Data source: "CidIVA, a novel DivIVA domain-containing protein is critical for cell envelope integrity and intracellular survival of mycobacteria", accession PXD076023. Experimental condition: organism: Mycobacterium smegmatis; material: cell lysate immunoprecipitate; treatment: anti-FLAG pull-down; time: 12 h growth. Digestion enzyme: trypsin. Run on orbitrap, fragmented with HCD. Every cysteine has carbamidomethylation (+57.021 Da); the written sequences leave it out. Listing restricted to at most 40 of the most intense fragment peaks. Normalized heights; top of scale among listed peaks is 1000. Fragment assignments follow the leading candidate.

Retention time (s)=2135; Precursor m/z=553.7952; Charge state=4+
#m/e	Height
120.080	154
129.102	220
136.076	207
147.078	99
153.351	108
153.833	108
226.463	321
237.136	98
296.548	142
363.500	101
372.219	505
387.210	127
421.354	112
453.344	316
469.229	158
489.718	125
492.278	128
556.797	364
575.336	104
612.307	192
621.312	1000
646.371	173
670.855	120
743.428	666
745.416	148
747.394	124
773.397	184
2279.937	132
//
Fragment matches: 129.102 is y1-H2O, 372.219 is y7++, 387.210 is b7++, 469.229 is PIEE internal, 492.278 is b9++, 556.797 is b10++, 575.336 is y5, 612.307 is b11-H2O++, 621.312 is b11++, 646.371 is y6, 670.855 is b12++, 743.428 is y7, 773.397 is b7
Rank 1: EGHRPPVPIEEVEPASEIVK
Confidence in the match: good
Modified residues: none
Theoretical neutral mass: 2211.1535 Da
Explained intensity: 63%
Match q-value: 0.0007
Residues the ladder does not order: E1-V7, P8-I9, S16-K20